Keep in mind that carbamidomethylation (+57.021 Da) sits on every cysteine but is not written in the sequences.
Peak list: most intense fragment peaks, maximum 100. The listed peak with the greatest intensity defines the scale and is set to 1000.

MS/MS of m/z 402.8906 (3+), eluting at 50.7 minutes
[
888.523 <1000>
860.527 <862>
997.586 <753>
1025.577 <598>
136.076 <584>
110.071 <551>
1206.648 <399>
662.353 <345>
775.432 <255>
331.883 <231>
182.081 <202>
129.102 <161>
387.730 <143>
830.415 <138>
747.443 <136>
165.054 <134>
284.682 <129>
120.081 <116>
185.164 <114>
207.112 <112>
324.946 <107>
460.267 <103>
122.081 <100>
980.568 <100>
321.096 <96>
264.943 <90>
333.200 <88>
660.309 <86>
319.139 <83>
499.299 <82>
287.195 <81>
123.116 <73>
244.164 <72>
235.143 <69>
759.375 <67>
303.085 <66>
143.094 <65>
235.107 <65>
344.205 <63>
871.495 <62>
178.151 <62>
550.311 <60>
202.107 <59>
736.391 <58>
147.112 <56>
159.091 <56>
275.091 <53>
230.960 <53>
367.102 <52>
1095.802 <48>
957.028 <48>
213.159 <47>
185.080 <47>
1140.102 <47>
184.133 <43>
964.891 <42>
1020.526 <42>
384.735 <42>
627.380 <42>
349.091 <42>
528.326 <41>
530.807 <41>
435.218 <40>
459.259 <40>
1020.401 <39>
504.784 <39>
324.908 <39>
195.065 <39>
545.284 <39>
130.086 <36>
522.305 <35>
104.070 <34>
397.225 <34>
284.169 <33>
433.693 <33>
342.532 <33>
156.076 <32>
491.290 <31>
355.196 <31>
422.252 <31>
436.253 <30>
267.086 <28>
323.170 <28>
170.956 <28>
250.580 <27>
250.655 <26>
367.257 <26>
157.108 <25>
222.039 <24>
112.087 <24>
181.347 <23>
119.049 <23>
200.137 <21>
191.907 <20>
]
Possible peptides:
* RMFARLLHY | very strong, 99%
Mods: none
Elemental formula: C56H87N17O11S
Precursor error: +0.7 ppm
Intensity explained: 57%
Cleavages seen: 5 of 8
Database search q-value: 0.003
Source protein: GATOR1 complex protein NPRL3 (NPRL3, Q12980)
Position in protein: 511-519
Species: Homo sapiens
Order taken from the database: R1-F3, A4-R5
Fragment matches: 888.523: b7, 860.527: a7, 997.586: a8, 1025.577: b8, 136.076: Imm-Y, 110.071: Imm-H, 1206.648: p, 662.353: b5, 775.432: b6, 182.081: y1, 747.443: a6, 120.081: Imm-F, 319.139: y2, 871.495: b7-NH3, 435.218: b3, 504.784: b8-NH3++, 436.253: b7-NH3++, 323.170: b5-NH3++, 112.087: Imm-R-NH3

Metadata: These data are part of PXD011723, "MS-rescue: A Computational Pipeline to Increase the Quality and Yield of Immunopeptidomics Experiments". Sample species: Homo sapiens. A protease was not used on the sample before the peptides were measured. The mass spectrometer used for acquisition was Orbitrap Fusion Lumos.